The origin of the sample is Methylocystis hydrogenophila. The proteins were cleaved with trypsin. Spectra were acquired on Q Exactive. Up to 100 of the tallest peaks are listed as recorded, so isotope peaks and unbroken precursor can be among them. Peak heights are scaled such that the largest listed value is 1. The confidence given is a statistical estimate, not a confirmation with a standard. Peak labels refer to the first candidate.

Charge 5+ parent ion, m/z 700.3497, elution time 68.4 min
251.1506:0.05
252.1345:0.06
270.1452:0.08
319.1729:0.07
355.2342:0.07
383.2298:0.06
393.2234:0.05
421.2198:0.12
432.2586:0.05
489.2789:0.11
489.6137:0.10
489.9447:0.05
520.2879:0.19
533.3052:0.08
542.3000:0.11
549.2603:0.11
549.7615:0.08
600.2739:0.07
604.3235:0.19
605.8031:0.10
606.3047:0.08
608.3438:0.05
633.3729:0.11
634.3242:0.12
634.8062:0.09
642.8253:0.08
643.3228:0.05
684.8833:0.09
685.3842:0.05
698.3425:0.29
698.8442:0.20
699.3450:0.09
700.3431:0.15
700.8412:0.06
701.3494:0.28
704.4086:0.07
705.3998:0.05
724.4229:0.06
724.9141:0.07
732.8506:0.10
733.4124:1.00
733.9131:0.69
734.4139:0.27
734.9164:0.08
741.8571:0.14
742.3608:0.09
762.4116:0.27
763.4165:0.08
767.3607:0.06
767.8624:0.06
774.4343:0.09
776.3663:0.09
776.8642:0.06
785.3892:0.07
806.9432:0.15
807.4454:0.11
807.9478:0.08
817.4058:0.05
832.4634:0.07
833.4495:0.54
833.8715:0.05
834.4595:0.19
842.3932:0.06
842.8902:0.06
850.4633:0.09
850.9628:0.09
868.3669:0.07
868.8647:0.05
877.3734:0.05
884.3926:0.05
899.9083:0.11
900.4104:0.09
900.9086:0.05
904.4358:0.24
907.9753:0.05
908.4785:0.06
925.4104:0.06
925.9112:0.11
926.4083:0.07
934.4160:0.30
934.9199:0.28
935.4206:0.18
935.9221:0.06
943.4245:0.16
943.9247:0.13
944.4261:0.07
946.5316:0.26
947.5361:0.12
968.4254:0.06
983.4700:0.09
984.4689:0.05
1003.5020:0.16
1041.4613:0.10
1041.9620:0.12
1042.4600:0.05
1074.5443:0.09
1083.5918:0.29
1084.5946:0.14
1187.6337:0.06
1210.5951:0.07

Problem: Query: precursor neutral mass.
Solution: The m/z less the proton mass (1.00728), all multiplied by 5, is 3496.712 Da.

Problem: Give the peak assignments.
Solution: 319.1729 y(3) +SGR, 432.2586 y(4) +I, 533.3052 y(5) +T, 762.4116 y(8) +GAT, 833.4495 y(9) +A, 946.5316 y(10) +I, 1083.5918 y(11) +H, 542.3000 y(11)^2+, 684.8833 y(14)^2+ +TAI, 733.4124 y(15)^2+ +P, 489.2789 y(15)^3+, 806.9432 y(16)^2+ +F, 850.4633 y(17)^2+ +S, 907.9753 y(18)^2+ +D, 421.2198 b(4), 983.4700 b(9), 549.2603 b(10)^2+ +N, 1210.5951 b(11) +L, 605.8031 b(11)^2+, 698.3425 b(13)^2+ +GQ, 741.8571 b(14)^2+ +S, 842.3932 b(16)^2+ +SN, 899.9083 b(17)^2+ +D, 600.2739 b(17)^3+, 943.4245 b(18)^2+ +S, 732.8506 b(14)-18^2+, 776.3663 b(15)-18^2+, 934.4160 b(18)-18^2+, 393.2234 a(4), 251.1506 internal IH, 252.1345 internal PTA-18, 270.1452 internal PTA, 383.2298 internal PTAI, 520.2879 internal PTAIH, 633.3729 internal PTAIHI, 489.6137 y(15)^3+ M+1, 489.9447 y(15)^3+ M+2, 549.7615 b(10)^2+ M+1, 606.3047 b(11)^2+ M+1, 685.3842 y(14)^2+ M+1, 698.8442 b(13)^2+ M+1, 699.3450 b(13)^2+ M+2, 733.9131 y(15)^2+ M+1, 734.4139 y(15)^2+ M+2, 734.9164 y(15)^2+ M+3, 742.3608 b(14)^2+ M+1, 763.4165 y(8) M+1, 776.8642 b(15)-18^2+ M+1, 807.4454 y(16)^2+ M+1, 807.9478 y(16)^2+ M+2, 834.4595 y(9) M+1, 842.8902 b(16)^2+ M+1, 850.9628 y(17)^2+ M+1, 900.4104 b(17)^2+ M+1, 900.9086 b(17)^2+ M+2, 908.4785 y(18)^2+ M+1, 934.9199 b(18)-18^2+ M+1, 935.4206 b(18)-18^2+ M+2, 935.9221 b(18)-18^2+ M+3, 943.9247 b(18)^2+ M+1, 944.4261 b(18)^2+ M+2, 947.5361 y(10) M+1, 984.4689 b(9) M+1, 1084.5946 y(11) M+1

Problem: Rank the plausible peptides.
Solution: SPVHPNDHVNLGQSSNDSFPTAIHIAGATTISGR
Est. probability: 0.99
Alternative assignments: nothing close

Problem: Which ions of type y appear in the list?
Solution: y3, y4, y5, y8, y9, y10, y11, y14, y15, y16, y17 and y18.

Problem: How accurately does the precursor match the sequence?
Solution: By calculation the m/z is 700.3489, which means an error of +1.1 ppm.

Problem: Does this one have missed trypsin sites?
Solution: There are none.

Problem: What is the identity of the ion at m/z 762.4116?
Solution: Ion y(8) is the peak at m/z 762.4116: the last 8 residues (GATTISGR), charge 1+.